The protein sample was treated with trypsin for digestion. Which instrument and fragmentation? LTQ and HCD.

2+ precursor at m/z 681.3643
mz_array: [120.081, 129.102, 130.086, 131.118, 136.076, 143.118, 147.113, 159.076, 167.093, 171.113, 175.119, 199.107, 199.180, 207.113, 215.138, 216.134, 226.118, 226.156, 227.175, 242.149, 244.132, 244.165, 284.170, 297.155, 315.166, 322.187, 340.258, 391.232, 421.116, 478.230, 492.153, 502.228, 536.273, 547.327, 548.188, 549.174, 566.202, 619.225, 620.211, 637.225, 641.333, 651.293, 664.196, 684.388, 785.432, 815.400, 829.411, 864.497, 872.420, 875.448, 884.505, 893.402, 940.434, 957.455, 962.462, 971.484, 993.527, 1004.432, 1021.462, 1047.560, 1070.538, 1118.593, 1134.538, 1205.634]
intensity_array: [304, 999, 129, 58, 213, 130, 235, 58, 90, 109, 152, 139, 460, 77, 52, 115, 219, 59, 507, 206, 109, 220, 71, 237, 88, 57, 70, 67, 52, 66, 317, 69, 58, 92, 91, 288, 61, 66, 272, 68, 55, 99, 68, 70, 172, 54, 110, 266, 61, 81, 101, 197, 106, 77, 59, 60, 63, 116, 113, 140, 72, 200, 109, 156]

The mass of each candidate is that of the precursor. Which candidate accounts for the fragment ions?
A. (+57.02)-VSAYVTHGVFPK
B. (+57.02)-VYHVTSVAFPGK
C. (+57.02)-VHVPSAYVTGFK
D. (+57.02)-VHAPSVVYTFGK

Answer: A
Matches (b and y ions) = 16 for A, 2 for B, 3 for C and 2 for D.

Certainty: 85%
Annotation: immonium F at 120.081 | a1 at 129.102 | y1-NH3 at 130.086 | immonium Y at 136.076 | y1 at 147.113 | internal SA at 159.076 | a2 at 216.134 | b2-H2O at 226.118 | y2-H2O at 226.156 | b2 at 244.132 | y2 at 244.165 | b3-H2O at 297.155 | b3 at 315.166 | y3 at 391.232 | b4 at 478.230 | y5 at 547.327 | y6 at 684.388 | y7 at 785.432 | b7 at 815.400 | b8 at 872.420 | y8 at 884.505 | b9 at 971.484 | y9 at 1047.560 | y10 at 1118.593 | y11 at 1205.634